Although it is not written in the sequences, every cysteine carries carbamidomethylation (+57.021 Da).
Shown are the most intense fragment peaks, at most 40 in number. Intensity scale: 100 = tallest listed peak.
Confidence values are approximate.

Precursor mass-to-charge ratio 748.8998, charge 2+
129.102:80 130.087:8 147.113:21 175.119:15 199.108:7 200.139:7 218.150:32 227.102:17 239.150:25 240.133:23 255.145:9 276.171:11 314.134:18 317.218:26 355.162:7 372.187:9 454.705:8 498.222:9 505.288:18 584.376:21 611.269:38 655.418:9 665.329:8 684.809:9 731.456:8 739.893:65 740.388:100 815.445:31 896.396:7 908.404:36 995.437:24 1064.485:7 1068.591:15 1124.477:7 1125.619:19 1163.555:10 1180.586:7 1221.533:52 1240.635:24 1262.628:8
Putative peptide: QKDGPGVCAPAVVAK
Match confidence: almost certain
PTMs: only the fixed ones; Monoisotopic mass: 1495.7817 Da; Precursor error: +2.2 ppm; Intensity explained: 66%; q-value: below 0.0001; Order not fixed by the main ion series: Q1-K2, P5-V7, P10-V12
Peak assignments: y1+ (147.11); y2+ (218.15); y3+ (317.22); y6+ (584.38); y7+ (655.42); y8+ (815.45); y11+ (1068.59); y12+ (1125.62); y13+ (1240.64); b3+ (372.19); b12+ (1180.59); y1-H2O+ (129.10); y1-NH3+ (130.09); y2-H2O+ (200.14); b2-H2O+ (239.15); b2-NH3+ (240.13); b3-NH3+ (355.16); b7-NH3+ (665.33); b9-NH3+ (896.40); b11-NH3+ (1064.49); b12-NH3+ (1163.56); b13-NH3+ (1262.63); precursor-H2O++ (739.89); precursor-NH3++ (740.39)
Another precursor seems to contribute: KFPESPGGCAYQR (2+, m/z 748.85): y1+ (175.12); b2+ (276.17); y8+ (908.40); y9+ (995.44); y10+ (1124.48); y11+ (1221.53)

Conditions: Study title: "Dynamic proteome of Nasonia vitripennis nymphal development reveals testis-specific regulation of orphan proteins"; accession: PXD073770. The specimen is from Nasonia vitripennis. Protease for the digest: trypsin. Source instrument: Q Exactive HF.